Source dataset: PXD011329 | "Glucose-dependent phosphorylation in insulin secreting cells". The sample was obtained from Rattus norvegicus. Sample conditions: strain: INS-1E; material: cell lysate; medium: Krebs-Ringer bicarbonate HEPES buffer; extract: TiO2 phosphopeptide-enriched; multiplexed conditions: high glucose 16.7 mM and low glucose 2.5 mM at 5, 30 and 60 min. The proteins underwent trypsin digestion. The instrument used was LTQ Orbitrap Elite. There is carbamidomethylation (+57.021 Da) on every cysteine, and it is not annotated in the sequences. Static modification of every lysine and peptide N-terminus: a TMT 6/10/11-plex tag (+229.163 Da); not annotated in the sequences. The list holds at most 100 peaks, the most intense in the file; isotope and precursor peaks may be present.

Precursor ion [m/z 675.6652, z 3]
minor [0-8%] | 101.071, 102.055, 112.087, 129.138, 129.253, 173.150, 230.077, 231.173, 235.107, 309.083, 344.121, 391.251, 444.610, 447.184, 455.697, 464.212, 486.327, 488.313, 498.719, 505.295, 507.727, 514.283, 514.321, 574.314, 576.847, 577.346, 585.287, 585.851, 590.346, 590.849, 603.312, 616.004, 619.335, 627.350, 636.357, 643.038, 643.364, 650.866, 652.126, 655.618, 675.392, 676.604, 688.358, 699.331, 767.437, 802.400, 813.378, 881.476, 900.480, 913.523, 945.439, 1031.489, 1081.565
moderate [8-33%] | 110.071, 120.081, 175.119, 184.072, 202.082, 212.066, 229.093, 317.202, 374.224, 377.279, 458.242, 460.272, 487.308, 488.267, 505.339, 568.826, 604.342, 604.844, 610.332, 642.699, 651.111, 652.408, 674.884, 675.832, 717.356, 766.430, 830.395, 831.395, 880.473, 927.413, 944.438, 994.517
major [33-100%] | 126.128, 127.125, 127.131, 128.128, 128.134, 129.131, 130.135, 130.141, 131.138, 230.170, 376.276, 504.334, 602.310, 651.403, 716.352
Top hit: SGNNNNNSNNDFQK (99%)
Modified residues: only the fixed ones
Precursor mass error: +1.2 ppm
Matched intensity: 78%
Backbone bonds with an ion: 13 of 13
From protein: Thyroid hormone receptor-associated protein 3 (Thrap3, Q5M7V8)
Location: 845-858
Residues the ladder does not order: none
Fragment annotation: 101.07 -> Imm-Q, 120.08 -> Imm-F, 126.13 -> reporter ion, 127.13 -> reporter ion, 127.13 -> reporter ion, 128.13 -> reporter ion, 128.13 -> reporter ion, 129.13 -> reporter ion, 129.14 -> reporter ion, 130.14 -> reporter ion, 130.14 -> reporter ion, 131.14 -> reporter ion, 184.07 -> internal NS-H2O, 202.08 -> internal NS, 229.09 -> internal NN, 230.08 -> internal ND, 230.17 -> whole tag, 231.17 -> whole tag+i, 317.20 -> b1, 344.12 -> internal NND, 374.22 -> b2, 376.28 -> y1, 377.28 -> y1+i, 460.27 -> a3, 486.33 -> y2-H2O, 487.31 -> y2-NH3, 488.27 -> b3, 488.31 -> y2-NH3+i, 504.33 -> y2, 505.34 -> y2+i, 574.31 -> a4, 585.29 -> b4-NH3, 602.31 -> b4, 603.31 -> b4+i, 651.40 -> y3, 652.41 -> y3+i, 688.36 -> a5, 699.33 -> b5-NH3, 716.35 -> b5, 717.36 -> b5+i, 766.43 -> y4, 767.44 -> y4+i, 802.40 -> a6, 830.40 -> b6, 831.40 -> b6+i, 880.47 -> y5, 881.48 -> y5+i, 927.41 -> b7-NH3, 944.44 -> b7, 945.44 -> b7+i, 994.52 -> y6